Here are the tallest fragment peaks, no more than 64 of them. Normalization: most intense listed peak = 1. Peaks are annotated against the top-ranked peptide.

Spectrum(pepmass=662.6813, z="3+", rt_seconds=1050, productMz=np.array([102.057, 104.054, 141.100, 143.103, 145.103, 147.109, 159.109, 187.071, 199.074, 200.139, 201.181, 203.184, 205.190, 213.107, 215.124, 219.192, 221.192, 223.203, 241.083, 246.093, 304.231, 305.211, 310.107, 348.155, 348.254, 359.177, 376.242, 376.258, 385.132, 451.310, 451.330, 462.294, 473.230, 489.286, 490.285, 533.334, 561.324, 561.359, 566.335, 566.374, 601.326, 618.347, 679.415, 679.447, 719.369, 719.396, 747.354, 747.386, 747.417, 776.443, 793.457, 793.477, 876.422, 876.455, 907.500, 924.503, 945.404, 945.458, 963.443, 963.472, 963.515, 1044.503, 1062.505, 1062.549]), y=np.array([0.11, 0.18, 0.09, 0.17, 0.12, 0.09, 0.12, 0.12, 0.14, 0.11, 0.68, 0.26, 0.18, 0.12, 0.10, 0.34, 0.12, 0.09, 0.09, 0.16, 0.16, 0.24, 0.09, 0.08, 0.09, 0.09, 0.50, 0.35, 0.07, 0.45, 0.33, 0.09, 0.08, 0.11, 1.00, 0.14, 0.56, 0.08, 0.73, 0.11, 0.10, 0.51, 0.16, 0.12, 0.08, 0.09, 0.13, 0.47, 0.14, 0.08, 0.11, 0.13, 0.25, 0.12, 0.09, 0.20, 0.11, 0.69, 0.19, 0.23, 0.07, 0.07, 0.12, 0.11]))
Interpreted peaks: [(104.054, "imm. M"), (187.071, "int(GE)"), (305.211, "cleaved tag"), (348.254, "a1"), (376.242, "b1"), (451.310, "y1"), (462.294, "a2"), (490.285, "b2"), (533.334, "a3"), (561.324, "b3"), (566.335, "y2"), (601.326, "b4-NH3"), (618.347, "b4"), (679.415, "y3"), (719.396, "a5"), (747.386, "b5"), (776.443, "y4-NH3"), (793.477, "y4"), (876.422, "b6"), (907.500, "y5-NH3"), (924.503, "y5"), (945.458, "b7-H2O"), (963.472, "b7"), (1044.503, "b8-H2O"), (1062.549, "b8")]
Top hit: (itraq8)-ANAGEESVMNLDK(itraq8), 99%
Mods: an iTRAQ 8-plex tag on the N-terminus and an iTRAQ 8-plex tag on K13; Monoisotopic mass: 1985.0349 Da; Backbone bonds with an ion: 12 of 12; Protein: Succinate dehydrogenase [ubiquinone] flavoprotein subunit, mitochondrial (Sdha, Q920L2); Precursor neutral mass: 1985.022 Da; Residues the ladder does not order: none

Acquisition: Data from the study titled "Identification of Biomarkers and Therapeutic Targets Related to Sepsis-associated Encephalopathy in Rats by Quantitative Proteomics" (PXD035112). The sample comes from Rattus norvegicus. Digested with trypsin. MS instrument: TripleTOF 5600.